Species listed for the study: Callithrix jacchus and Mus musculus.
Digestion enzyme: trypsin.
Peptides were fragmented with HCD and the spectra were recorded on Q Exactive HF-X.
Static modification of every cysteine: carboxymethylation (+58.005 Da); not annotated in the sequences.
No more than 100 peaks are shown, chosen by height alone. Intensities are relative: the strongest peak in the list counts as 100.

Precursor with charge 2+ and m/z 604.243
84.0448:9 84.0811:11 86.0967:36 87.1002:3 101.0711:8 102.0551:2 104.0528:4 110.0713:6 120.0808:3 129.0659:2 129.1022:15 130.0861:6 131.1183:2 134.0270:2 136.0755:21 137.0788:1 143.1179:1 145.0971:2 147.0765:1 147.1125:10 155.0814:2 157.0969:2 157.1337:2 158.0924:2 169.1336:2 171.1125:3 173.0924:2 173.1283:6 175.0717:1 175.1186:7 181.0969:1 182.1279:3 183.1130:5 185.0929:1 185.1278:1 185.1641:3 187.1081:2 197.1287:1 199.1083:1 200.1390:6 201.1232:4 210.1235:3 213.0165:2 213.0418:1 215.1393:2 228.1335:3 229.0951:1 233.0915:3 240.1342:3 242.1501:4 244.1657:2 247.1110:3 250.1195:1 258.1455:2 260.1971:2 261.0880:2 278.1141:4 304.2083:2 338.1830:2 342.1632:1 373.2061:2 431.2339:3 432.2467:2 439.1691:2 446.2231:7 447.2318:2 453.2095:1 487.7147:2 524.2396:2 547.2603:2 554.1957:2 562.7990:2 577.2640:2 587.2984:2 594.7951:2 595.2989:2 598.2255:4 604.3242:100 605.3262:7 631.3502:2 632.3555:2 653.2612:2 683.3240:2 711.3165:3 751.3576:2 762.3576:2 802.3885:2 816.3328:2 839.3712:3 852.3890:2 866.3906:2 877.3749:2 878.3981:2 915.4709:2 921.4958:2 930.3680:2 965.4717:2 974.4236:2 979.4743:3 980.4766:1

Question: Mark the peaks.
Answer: Imm-K-NH3 at 84.08, Imm-M at 104.05, y1-H2O+ at 129.10, y1-NH3+ at 130.09, Imm-Y at 136.08, Imm-Y iso1 at 137.08, y1+ at 147.11, a2+ at 250.12, b2-NH3+ at 261.09, b2+ at 278.11, y3+ at 439.17, y4+ at 554.20, y5+ at 653.26, y6+ at 816.33, y7+ at 930.37

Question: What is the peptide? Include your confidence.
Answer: YNNYVDCMK
Estimated confidence: 99%

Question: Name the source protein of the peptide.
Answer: DNA-dependent protein kinase catalytic subunit (Prkdc, P97313, Mus musculus), residues 1733 to 1741 (not unique: other genes encoding it, 1).

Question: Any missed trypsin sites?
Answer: The peptide contains none.

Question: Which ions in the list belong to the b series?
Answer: b2.